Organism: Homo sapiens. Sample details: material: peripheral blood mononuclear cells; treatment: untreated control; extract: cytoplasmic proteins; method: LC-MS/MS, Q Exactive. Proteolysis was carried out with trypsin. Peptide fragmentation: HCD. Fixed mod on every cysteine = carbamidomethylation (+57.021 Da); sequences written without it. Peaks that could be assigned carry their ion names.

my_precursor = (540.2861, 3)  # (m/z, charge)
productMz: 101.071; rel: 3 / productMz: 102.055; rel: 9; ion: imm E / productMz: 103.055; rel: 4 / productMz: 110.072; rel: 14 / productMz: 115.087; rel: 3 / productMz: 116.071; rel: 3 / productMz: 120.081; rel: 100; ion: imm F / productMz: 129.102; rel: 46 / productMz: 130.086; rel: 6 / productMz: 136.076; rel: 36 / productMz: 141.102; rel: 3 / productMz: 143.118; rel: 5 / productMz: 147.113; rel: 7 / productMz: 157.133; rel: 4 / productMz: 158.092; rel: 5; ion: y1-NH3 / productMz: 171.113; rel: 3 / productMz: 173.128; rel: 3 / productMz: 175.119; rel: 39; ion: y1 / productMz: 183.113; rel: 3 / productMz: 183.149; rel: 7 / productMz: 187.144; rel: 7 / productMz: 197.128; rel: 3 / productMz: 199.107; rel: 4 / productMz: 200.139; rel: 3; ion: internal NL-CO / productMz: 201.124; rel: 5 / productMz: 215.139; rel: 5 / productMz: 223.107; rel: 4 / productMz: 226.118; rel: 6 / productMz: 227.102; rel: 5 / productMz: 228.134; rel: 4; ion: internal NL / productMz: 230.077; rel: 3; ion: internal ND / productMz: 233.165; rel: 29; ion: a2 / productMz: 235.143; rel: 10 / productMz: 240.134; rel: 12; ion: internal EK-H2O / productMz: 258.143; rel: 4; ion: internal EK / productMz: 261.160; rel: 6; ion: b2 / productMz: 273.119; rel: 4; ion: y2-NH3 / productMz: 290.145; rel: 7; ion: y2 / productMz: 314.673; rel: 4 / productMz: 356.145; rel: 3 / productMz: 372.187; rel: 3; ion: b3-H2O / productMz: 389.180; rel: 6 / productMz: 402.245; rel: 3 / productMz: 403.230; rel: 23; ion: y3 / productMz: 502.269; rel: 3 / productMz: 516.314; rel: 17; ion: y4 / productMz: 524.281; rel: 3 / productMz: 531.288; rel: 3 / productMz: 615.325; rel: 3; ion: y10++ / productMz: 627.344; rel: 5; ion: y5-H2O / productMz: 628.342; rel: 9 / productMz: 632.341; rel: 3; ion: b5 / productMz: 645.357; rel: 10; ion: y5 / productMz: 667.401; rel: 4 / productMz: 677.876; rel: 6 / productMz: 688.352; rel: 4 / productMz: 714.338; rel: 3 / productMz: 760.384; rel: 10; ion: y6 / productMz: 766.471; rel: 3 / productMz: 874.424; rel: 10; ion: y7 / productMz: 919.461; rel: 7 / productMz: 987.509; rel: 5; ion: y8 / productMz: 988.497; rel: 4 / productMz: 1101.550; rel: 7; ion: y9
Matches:
* FLEKNLNDEILDR: 0.99
Elemental formula: C71H115N19O24
Theoretical neutral mass: 1617.8362 Da
Matched intensity: 55%
Residues whose order the peaks leave open: F1-L2